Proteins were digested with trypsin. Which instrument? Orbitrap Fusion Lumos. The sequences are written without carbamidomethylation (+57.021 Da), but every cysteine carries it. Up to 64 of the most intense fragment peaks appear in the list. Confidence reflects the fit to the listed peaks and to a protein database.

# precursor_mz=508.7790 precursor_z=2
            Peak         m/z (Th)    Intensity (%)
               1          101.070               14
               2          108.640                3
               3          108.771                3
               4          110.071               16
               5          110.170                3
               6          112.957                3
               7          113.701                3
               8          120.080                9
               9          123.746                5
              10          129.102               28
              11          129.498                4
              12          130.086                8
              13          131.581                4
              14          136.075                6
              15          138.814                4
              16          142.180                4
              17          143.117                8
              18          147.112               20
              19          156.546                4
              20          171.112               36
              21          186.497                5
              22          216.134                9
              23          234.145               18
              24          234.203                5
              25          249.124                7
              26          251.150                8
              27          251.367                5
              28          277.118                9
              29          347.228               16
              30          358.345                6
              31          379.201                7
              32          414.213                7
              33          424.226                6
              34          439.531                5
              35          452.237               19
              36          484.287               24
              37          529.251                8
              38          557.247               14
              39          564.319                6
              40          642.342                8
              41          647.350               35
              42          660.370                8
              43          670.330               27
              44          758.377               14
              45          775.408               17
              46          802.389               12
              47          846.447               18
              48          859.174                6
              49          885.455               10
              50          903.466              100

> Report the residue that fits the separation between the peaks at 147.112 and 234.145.
The gap equals 87.033 and corresponds to serine (S), which has a residue mass of 87.032.

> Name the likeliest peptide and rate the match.
1) IGAQYHLSK, confident

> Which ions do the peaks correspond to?
101.07 immonium Q | 110.07 immonium H | 129.10 y1-H2O | 130.09 y1-NH3 | 136.08 immonium Y | 143.12 a2 | 147.11 y1 | 171.11 b2 | 216.13 y2-H2O | 234.15 y2 | 251.15 int. HL | 347.23 y3 | 379.20 y6-H2O^2 | 414.21 int. YHL | 452.24 y8^2 | 484.29 y4 | 647.35 y5 | 670.33 b6 | 758.38 y6-NH3 | 775.41 y6 | 846.45 y7 | 885.46 y8-H2O | 903.47 y8